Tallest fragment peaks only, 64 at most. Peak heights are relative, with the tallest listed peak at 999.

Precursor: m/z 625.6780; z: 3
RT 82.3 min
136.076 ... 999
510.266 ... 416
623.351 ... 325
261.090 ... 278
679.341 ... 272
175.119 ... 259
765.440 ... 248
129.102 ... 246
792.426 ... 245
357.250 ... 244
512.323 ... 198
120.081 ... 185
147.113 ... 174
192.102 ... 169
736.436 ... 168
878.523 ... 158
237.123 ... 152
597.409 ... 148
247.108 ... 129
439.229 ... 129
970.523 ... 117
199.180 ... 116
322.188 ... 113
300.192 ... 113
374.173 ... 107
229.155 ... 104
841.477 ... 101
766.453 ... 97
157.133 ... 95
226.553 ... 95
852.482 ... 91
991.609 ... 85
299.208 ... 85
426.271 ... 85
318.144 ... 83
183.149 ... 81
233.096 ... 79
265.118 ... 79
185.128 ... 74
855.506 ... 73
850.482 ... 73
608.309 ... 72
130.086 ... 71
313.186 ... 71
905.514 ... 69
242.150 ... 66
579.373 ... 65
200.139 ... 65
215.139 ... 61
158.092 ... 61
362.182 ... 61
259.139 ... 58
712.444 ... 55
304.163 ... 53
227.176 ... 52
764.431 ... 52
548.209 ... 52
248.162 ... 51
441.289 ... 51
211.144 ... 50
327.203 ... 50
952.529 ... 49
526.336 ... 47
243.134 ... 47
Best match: ALHIDEILEENQLPIK
Assignment confidence: firm, 99%
Modified residues: none; Monoisotopic mass: 1874.0149 Da; Taxon: Fervidobacterium pennivorans; Precursor neutral mass: 1874.012 Da; Cleavage: one end was not made by the enzyme
Interpreted peaks: y1-H2O at 129.102 | y1-NH3 at 130.086 | y1 at 147.113 | a2 at 157.133 | b2 at 185.128 | b3 at 322.188 | y3 at 357.250 | b6 at 679.341 | a7 at 764.431 | b7 at 792.426 | y7 at 841.477 | b8 at 905.514 | y8 at 970.523

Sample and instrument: Taxon: Fervidobacterium pennivorans DSM 9078. Experimental condition: strain: DSM 9078; genome: CP003260. Digestion of the proteins employed trypsin. Acquired on Orbitrap Exploris 480.